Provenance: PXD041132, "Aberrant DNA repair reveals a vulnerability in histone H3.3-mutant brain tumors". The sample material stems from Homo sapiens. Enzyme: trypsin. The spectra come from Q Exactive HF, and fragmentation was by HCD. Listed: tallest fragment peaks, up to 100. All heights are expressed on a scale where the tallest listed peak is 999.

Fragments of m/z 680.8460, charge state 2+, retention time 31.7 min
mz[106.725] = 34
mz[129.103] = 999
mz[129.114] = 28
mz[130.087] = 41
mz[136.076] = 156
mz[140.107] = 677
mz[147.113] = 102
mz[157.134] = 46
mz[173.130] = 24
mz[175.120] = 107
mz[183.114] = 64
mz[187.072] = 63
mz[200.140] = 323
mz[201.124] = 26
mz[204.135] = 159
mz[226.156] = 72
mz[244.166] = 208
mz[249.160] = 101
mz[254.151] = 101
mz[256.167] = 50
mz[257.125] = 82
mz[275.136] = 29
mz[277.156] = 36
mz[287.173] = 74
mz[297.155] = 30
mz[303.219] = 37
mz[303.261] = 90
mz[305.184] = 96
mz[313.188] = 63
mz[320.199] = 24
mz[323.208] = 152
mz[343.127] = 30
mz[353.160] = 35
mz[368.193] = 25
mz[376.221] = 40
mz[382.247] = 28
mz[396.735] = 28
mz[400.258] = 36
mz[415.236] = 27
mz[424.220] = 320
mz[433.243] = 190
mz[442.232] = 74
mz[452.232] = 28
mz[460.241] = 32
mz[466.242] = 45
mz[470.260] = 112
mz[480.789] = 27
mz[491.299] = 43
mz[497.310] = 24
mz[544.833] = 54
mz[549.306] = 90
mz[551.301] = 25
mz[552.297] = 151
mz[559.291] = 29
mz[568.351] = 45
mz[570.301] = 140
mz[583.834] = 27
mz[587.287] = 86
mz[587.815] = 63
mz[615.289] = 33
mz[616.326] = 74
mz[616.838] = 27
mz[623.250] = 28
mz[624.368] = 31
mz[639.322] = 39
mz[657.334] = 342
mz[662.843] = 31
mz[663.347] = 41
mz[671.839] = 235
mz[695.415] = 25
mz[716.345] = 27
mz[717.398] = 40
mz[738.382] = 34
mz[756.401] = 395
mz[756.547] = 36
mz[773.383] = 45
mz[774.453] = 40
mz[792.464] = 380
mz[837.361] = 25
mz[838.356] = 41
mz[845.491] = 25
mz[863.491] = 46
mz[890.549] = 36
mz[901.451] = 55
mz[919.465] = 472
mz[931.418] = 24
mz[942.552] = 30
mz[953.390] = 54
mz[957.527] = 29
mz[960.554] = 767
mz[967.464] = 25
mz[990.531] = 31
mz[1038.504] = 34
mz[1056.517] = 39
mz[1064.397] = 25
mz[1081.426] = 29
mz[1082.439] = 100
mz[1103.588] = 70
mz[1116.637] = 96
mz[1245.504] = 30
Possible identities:
  EGAK(prop)YVSHGATGK (confidence 0.90)
PTMs: propionylation on K4
Elemental formula: C59H93N17O20
Mass error: -0.6 ppm
Matched intensity: 48%
From protein: Argininosuccinate synthase (ASS1, P00966)
Protein positions: 109-121
Organism: Homo sapiens
Residues whose order the peaks leave open: none
Marked peaks:
mz,ion
129.10,y1-H2O
130.09,y1-NH3
136.08,immonium Y
147.11,y1
187.07,b2
204.14,y2
287.17,y3-H2O
305.18,y3
313.19,internal GAK(prop)
353.16,internal SHGA
376.22,y4
415.24,y5-H2O
424.22,b4-H2O
433.24,y5
442.23,b4
460.24,y9²⁺
552.30,y10²⁺
570.30,y6
587.29,b5-H2O
587.82,y11²⁺
616.33,y12²⁺
639.32,y7-H2O
657.33,y7
671.84,parent-H2O²⁺
738.38,y8-H2O
756.40,y8
773.38,b7-H2O
901.45,y9-H2O
919.47,y9
967.46,b9-H2O
1038.50,b10-H2O
1056.52,b10
1103.59,y10